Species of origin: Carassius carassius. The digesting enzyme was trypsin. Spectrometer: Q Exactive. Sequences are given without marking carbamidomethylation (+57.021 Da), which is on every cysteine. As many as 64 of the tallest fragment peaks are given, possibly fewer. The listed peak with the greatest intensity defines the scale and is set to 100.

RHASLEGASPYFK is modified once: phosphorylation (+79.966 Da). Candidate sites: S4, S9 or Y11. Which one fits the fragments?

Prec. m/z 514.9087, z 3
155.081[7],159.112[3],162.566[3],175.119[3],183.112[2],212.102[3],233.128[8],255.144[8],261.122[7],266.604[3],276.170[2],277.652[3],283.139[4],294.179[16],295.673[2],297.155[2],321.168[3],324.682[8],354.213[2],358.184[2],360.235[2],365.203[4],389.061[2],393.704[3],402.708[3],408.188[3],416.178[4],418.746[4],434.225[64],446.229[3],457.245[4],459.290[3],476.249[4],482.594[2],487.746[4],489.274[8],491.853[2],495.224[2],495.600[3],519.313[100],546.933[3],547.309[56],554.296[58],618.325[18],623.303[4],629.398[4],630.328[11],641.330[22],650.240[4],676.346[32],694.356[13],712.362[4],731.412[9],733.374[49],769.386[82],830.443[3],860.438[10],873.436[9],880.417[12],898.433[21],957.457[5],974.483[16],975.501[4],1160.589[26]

S4, not S9, is consistent with y5 at 641.330, y7 at 769.386 and y8 at 898.433. Evidence: y4 at 554.296, y5 at 641.330 and y7 at 769.386. Fits S4. Does not fit Y11. Site: S4. Peptide: RHAS(+79.97)LEGASPYFK.

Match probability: 0.99
Peak labels: y2 +FK = 294.179, y3 +Y = 457.245, y4 +P = 554.296, y4²⁺ = 277.652, y5 +S = 641.330, y5²⁺ = 321.168, y6 +A = 712.362, y7 +G = 769.386, y8 +E = 898.433, b3 +RHA = 365.203, b4²⁺ +S(+79.97) = 266.604, b7²⁺ +LEG = 416.178, y2-H2O = 276.170, y6-H2O = 694.356, y8-H2O = 880.417, b4-H3PO4 = 434.225, b5-H3PO4 = 547.309, b6-H3PO4 = 676.346, b7-H3PO4 = 733.374, b8-H3PO4²⁺ = 402.708, b9-H3PO4²⁺ = 446.229, internal PY-CO = 233.128, internal PY = 261.122, internal PYF = 408.188, internal SPYF = 495.224